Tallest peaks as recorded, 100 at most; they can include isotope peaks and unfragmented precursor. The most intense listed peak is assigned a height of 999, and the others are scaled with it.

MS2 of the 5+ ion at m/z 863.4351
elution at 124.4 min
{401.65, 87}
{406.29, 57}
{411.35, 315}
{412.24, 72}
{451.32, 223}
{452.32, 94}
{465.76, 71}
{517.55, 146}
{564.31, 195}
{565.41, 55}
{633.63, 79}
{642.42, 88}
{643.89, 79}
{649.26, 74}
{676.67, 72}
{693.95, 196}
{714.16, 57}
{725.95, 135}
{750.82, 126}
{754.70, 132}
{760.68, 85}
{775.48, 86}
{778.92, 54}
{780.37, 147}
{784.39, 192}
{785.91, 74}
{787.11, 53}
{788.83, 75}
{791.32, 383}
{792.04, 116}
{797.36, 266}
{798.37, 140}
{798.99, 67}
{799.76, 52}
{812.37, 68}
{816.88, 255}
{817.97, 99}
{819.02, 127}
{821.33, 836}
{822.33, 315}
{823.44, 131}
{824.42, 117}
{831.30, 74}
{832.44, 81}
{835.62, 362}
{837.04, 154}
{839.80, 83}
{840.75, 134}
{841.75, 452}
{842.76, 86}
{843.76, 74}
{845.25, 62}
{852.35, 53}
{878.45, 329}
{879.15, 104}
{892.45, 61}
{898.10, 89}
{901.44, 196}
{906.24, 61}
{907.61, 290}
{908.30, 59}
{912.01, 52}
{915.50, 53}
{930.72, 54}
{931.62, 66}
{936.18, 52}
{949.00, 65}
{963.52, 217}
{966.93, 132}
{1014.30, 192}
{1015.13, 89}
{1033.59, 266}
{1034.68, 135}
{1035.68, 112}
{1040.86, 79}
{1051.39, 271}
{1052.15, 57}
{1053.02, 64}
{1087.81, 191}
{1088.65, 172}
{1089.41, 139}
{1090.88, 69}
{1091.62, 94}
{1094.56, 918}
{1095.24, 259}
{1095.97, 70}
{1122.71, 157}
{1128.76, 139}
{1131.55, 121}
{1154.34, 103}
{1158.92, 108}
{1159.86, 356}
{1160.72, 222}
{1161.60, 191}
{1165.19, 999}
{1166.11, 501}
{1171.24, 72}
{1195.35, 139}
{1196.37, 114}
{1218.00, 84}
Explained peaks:
451.32 y1+ +K[TMTpro]
564.31 y2+ +L
821.33 y4+ +PC[Carbamidomethyl]
411.35 y4++
1033.59 y6+ +PD
841.75 y9++ +SK[TMTpro]E
401.65 b5++
465.76 b6++ +Q
693.95 b10++
819.02 b12++ +LH
1014.30 b15++ +FNE
1087.81 b16++ +F
1195.35 b18++ +SQ
878.45 b20+++ +NE
1094.56 b23+++ +SK[TMTpro]E
1165.19 b25+++ +PD
784.39 b5-H2O+
452.32 y1+ 13C
565.41 y2+ 13C
822.33 y4+ 13C
1034.68 y6+ 13C
Match: [TMTpro]-SDSAHQIDEVLHFNEFSQNESK[TMTpro]EPDPC[Carbamidomethyl]LK[TMTpro] (99%)
Modifications: a TMTpro tag on the N-terminus, a TMTpro tag on K22, carbamidomethylation on C27 and a TMTpro tag on K29 | Formula: C169[13C]21H293N43[15N]6O62S | Monoisotopic mass: 4312.1528 Da | Bonds covered: 12 of 28 | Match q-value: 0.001 | Order taken from the database: S1-H5, I7-V10, L11-H12, F13-E15, S17-Q18, N19-E20, S21-E23, P24-D25, P26-C27

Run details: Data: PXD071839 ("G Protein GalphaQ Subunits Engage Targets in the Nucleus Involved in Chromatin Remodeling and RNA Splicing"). The sample material stems from Homo sapiens. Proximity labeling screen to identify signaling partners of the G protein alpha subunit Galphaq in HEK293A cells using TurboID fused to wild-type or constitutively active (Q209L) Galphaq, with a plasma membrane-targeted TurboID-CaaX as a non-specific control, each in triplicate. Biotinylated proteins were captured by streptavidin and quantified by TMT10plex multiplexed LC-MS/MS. Sample conditions: strain: HEK293A; material: cells; extract: streptavidin pulldown of biotinylated proteins; multiplexed conditions: Galphaq(Q209L)-TurboID, Galphaq(wild type)-TurboID, TurboID-CaaX control. The digesting enzyme was trypsin. These are CID spectra acquired on Orbitrap Fusion. Low-resolution MS/MS; allow 0.5 m/z on fragment masses.